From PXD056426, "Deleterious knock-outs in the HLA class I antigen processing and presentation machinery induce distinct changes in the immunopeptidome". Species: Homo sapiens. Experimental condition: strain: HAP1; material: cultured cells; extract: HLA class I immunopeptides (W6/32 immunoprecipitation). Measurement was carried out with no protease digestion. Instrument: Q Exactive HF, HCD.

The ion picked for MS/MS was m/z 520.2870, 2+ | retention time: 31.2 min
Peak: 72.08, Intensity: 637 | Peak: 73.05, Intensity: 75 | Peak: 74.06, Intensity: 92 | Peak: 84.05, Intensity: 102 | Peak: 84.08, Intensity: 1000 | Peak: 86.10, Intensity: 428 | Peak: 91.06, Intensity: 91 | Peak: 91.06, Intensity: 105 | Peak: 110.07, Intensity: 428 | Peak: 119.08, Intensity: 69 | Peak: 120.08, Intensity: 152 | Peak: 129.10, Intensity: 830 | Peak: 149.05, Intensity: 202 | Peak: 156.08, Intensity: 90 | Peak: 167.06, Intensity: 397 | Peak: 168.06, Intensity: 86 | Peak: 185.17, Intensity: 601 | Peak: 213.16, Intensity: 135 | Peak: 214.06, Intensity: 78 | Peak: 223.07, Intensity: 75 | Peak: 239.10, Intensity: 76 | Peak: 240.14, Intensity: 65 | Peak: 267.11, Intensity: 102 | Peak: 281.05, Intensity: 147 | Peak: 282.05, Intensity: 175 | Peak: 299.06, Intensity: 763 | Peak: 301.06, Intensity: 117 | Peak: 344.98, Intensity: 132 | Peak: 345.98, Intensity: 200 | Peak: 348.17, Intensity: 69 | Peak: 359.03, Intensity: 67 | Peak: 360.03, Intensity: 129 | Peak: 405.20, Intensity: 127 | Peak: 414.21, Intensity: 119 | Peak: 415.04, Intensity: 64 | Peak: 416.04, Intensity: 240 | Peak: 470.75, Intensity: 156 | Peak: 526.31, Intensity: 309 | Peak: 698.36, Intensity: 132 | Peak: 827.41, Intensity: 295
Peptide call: VIEGDHRTL (99%)
Chemical formula: C44H74N14O15
Theoretical neutral mass: 1038.5458 Da
Mass error: +13.1 ppm
Intensity explained: 39%
Source protein: Fatty acid synthase (FASN, P49327)
Species: Homo sapiens
Measured neutral mass: 1038.559 Da
Stretches of unproven order: G4-D5, H6-L9
Peak identities: y(4)+ (526.31) | y(6)+ (698.36) | y(7)+ (827.41) | y(7)++ (414.21) | y(8)++ (470.75) | b(2)+ (213.16) | y(7)-H2O++ (405.20) | a(2)+ (185.17) | imm(V) (72.08) | imm(T) (74.06) | imm(E-H2O) (84.05) | imm(L/I) (86.10) | imm(H) (110.07)